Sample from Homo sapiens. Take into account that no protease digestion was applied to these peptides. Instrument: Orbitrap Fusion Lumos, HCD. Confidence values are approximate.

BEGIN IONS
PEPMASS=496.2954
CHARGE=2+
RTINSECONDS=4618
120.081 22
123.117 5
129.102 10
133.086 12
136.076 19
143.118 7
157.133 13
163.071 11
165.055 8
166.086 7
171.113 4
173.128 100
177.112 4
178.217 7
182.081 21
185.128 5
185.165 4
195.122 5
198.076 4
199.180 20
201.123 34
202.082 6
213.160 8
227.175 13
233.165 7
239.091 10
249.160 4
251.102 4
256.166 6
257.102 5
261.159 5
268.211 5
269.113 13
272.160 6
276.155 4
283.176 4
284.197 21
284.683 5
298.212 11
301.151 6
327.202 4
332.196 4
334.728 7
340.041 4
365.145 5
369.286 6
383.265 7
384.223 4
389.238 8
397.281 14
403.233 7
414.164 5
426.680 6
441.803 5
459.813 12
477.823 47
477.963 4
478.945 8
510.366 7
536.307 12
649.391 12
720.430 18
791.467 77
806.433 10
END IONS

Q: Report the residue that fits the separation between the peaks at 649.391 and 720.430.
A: The step is 71.039; alanine (A) has residue mass 71.037 and matches it.

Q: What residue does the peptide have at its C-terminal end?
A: Lysine, symbol K.

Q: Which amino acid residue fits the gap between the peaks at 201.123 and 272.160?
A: Here the gap is 71.037, a match for alanine (A) with its residue mass of 71.037.

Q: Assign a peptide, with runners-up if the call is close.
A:
* SLAALFLEK (99%)

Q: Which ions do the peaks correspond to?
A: 120.08 = F immonium, 129.10 = y1-H2O, 173.13 = a2, 201.12 = b2, 256.17 = internal-LAA, 272.16 = b3, 276.16 = y2, 332.20 = internal-ALF, 389.24 = y3, 403.23 = internal-AALF, 536.31 = y4, 649.39 = y5, 720.43 = y6, 791.47 = y7